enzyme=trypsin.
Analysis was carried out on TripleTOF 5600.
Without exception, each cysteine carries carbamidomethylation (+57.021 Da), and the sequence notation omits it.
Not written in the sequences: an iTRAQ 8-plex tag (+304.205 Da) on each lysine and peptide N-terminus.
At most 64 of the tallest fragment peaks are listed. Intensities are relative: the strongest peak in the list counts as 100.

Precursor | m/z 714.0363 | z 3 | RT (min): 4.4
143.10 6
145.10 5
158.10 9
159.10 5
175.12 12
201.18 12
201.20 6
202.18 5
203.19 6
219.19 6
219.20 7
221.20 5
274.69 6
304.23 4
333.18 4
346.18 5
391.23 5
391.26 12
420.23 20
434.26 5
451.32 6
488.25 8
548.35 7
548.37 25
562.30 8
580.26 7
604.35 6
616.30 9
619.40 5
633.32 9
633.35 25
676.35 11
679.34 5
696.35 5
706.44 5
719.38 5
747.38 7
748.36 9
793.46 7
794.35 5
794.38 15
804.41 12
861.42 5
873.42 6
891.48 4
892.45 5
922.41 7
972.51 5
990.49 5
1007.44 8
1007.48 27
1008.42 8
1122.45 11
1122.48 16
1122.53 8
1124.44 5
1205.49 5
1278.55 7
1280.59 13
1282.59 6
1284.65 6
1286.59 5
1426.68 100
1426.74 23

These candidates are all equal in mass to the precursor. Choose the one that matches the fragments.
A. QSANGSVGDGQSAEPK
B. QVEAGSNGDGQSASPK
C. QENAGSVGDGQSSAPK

Answer: C
b and y ion matches: 3 for A, 6 for B and 10 for C.

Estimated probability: 99%
Peak identities:
m/z 274.69: y2^2
m/z 451.32: y1
m/z 548.37: y2
m/z 562.30: b2
m/z 619.40: y3
m/z 676.35: b3
m/z 706.44: y4
m/z 747.38: b4
m/z 793.46: y5
m/z 804.41: b5
m/z 873.42: b6-18
m/z 972.51: b7-18
m/z 990.49: b7